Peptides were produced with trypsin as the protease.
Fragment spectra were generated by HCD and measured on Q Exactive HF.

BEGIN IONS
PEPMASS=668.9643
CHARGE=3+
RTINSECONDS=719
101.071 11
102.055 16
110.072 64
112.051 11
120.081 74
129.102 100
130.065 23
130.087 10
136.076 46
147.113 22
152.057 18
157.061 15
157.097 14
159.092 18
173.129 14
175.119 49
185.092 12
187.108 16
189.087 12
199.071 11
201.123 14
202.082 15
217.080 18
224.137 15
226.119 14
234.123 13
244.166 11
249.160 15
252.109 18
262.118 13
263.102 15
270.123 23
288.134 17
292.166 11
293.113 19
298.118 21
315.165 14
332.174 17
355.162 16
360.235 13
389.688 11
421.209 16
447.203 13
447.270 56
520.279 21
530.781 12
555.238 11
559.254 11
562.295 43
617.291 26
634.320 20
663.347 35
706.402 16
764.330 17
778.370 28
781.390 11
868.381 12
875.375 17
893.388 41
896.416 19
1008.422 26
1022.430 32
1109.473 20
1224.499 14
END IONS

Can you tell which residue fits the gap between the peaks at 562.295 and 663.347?
The residue matching the gap of 101.052 is threonine (T), residue mass 101.048.

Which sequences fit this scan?
KYEVNFDTDDDTDSGKR
ID confidence: 99%

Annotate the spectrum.
102.055 is imm. E; 120.081 is imm. F; 136.076 is imm. Y; 175.119 is y1+; 189.087 is int(DT-CO); 199.071 is int(DT-H2O); 217.080 is int(DT); 224.137 is y4++; 234.123 is int(NF-CO); 262.118 is int(NF); 263.102 is int(FD); 292.166 is b2+; 293.113 is int(YE); 332.174 is y6++; 360.235 is y3+; 389.688 is y7++; 421.209 is b3+; 447.203 is y8++; 447.270 is y4+; 520.279 is b4+; 555.238 is y10++; 562.295 is y5+; 617.291 is b5-NH3+; 634.320 is b5+; 663.347 is y6+; 778.370 is y7+; 781.390 is b6+; 893.388 is y8+; 896.416 is b7+; 1008.422 is y9+; 1109.473 is y10+; 1224.499 is y11+

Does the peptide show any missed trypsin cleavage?
Cleavage did not occur after K1 and K16; the total is 2.

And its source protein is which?
Protein BCP1 (BCP1, Q06338), residues 198 to 214.